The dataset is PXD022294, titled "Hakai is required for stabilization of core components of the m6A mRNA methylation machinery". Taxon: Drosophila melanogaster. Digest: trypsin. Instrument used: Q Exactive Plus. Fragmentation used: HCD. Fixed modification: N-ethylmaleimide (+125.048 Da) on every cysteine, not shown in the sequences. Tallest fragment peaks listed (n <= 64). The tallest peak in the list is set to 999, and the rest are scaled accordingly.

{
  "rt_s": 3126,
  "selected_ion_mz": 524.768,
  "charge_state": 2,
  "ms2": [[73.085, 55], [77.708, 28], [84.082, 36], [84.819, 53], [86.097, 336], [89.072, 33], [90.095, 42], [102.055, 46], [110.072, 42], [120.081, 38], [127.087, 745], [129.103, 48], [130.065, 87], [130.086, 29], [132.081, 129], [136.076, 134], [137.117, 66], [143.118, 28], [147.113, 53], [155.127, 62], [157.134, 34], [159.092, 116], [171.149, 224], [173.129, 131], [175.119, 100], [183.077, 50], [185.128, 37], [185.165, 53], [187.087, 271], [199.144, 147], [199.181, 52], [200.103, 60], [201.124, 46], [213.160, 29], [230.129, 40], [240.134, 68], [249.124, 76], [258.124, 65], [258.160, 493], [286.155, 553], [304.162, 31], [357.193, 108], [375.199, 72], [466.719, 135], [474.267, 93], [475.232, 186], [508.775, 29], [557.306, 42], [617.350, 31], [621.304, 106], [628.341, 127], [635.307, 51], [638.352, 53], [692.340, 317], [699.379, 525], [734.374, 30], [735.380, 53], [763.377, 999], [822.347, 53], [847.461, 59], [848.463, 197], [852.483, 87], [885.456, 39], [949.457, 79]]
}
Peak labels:
imm E	102.055
imm W	159.092
y1	175.119
internal WA-28	230.129
internal WA	258.124
a2	258.160
b2	286.155
y2	304.162
b3	357.193
y3	375.199
y8-17^2	466.719
y4	474.267
y8^2	475.232
y5-64	557.306
y5	621.304
y6-64	628.341
y6	692.340
y7-64	699.379
y7	763.377
y8-64	885.456
y8	949.457
Candidate: VWAAM[Oxidation]VAER
Match probability: 0.99
Molecular formula: C46H73N13O13S | From protein: LD02979p (RanBP3, Q9VCI7) | Precursor neutral mass: 1047.521 Da